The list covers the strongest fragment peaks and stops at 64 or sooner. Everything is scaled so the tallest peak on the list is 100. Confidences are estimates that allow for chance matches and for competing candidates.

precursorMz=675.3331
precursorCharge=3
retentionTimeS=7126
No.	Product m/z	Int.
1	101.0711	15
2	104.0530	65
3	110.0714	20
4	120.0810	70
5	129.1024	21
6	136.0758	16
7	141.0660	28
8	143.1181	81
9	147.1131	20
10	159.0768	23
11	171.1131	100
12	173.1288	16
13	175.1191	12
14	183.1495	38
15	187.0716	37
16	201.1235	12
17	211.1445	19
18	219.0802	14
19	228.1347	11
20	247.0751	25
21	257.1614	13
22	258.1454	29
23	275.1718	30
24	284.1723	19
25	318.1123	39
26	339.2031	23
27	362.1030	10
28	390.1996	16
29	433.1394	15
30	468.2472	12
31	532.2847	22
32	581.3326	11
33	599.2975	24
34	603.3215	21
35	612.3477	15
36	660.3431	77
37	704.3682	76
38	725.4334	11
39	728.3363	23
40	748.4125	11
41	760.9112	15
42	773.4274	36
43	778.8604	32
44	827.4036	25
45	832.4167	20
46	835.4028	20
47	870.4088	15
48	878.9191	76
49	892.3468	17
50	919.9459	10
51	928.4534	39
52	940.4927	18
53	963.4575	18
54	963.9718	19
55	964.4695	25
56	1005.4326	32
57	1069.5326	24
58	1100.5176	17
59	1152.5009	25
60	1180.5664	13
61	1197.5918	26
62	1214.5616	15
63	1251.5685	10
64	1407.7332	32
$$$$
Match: ADMDALPLQELVEWEHK
Estimated confidence: 99%
Close rivals: none found
Mods: none; Monoisotopic mass: 2022.9721 Da; Precursor mass error: +2.7 ppm; Share of listed intensity explained: 35%; Backbone bonds with an ion: 13 of 16; Residues whose order the peaks leave open: A1-D2, P7-L8, W14-E15
Identified fragments: [(704.3682, "y11²⁺"), (104.0530, "immonium M"), (318.1123, "b3"), (187.0716, "b2"), (1407.7332, "y11"), (1197.5918, "b11"), (827.4036, "b8"), (1069.5326, "y8"), (599.2975, "y4"), (159.0768, "a2"), (728.3363, "y5"), (339.2031, "int PLQ"), (129.1024, "y1-H2O"), (110.0714, "immonium H"), (147.1131, "y1"), (284.1723, "y2"), (940.4927, "y7"), (760.9112, "y12²⁺"), (433.1394, "b4"), (101.0711, "immonium Q"), (1180.5664, "b11-NH3"), (468.2472, "int PLQE"), (581.3326, "int PLQEL"), (362.1030, "int DMD")]

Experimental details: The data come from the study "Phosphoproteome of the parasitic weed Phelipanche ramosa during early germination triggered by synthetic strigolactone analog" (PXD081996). Phenol protein extraction with phosphatase inhibitors, SP3 trypsin digestion, TiO2 phosphopeptide enrichment; nanoLC (PepMap Neo C18, 120 min gradient) on Orbitrap Exploris 240, data-dependent HCD, label-free. Recorded for this sample: organism: Phelipanche ramosa; material: seeds. The protease here was trypsin. Peptides were fragmented with HCD and the spectra were recorded on Orbitrap Exploris 240.